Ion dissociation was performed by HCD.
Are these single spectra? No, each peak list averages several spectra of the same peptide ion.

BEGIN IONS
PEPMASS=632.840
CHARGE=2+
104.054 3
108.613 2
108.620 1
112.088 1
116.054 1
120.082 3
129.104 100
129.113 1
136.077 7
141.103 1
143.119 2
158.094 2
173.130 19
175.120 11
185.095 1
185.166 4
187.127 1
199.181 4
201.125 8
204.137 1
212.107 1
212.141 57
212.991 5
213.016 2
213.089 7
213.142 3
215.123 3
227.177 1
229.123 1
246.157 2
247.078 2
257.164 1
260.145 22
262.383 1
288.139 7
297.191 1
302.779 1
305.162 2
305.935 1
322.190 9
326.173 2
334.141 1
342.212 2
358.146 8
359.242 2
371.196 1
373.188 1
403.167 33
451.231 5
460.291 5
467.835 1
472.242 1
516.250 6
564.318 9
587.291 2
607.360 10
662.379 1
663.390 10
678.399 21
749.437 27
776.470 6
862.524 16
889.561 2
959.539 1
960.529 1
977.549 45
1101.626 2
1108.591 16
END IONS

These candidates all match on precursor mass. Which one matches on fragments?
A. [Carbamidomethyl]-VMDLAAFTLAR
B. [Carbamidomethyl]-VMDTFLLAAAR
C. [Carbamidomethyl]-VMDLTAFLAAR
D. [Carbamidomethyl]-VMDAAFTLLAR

A.

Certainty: highly likely, 90%
Also possible: VM[Carbamidomethyl]DLAAFTLAR [less likely, 10%]
Explained peaks (top candidate): 175.12 y(1)+, 246.16 y(2)+, 359.24 y(3)+, 460.29 y(4)+, 607.36 y(5)+, 678.40 y(6)+, 749.44 y(7)+, 862.52 y(8)+, 977.55 y(9)+, 1108.59 y(10)+, 288.14 b(2)+, 403.17 b(3)+, 516.25 b(4)+, 587.29 b(5)+, 158.09 y(1)-NH3+, 342.21 y(3)-NH3+, 959.54 y(9)-H2O+, 960.53 y(9)-NH3+, 129.10 a(1)+, 260.15 a(2)+, 201.13 internal DL-CO, 229.12 internal DL, 247.08 internal MD, 371.20 internal DLAA, 104.05 imm M, 112.09 imm R-NH3, 120.08 imm F, 129.11 imm R